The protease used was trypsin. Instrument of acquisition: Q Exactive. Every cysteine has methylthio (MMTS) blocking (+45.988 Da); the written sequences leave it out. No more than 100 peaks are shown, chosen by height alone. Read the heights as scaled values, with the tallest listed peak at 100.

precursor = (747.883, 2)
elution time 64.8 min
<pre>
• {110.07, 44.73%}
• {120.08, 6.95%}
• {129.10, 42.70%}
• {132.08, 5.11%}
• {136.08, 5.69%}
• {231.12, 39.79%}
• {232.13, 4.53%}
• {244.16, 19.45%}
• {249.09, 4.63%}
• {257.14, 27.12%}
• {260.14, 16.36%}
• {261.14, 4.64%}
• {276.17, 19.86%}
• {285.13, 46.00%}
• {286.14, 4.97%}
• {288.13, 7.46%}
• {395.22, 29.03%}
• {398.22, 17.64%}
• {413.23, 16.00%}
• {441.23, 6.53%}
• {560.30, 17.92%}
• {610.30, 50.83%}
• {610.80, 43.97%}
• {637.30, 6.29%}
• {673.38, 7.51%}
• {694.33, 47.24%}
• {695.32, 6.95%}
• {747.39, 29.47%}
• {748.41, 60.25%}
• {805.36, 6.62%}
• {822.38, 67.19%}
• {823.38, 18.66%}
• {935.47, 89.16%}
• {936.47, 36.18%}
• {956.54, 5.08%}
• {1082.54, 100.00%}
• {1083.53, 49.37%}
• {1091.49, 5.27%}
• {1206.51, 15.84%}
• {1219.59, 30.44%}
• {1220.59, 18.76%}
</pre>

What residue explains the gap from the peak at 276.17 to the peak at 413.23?
It works out to 137.06, which fits histidine (H) (residue mass 137.06).

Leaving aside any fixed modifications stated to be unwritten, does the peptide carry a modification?
No, there is none to report.

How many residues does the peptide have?
13 residues.

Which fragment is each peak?
110.07 immonium H | 120.08 immonium F | 257.14 internal HF-CO | 276.17 b(2) | 285.13 internal HF | 286.14 internal HF 13C | 395.22 b(3)-H2O | 398.22 internal HFI | 413.23 b(3) | 560.30 b(4) | 610.30 y(11)++ | 610.80 y(11)++ 13C | 637.30 y(6) | 673.38 b(5) | 694.33 y(7) | 805.36 y(8)-NH3 | 822.38 y(8) | 823.38 y(8) 13C | 935.47 y(9) | 936.47 y(9) 13C | 1082.54 y(10) | 1083.53 y(10) 13C | 1219.59 y(11) | 1220.59 y(11) 13C

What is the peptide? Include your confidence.
1. FKHFIQGGSFGNR (confidence 99%)

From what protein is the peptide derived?
Large ribosomal subunit protein uL30A (RPL7A, P05737), residues 220 to 232; the same sequence is also encoded elsewhere (other genes: 1).

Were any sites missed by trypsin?
The enzyme failed to cut after K2, giving a count of 1.

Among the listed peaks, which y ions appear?
y6, y7, y8, y9, y10 and y11.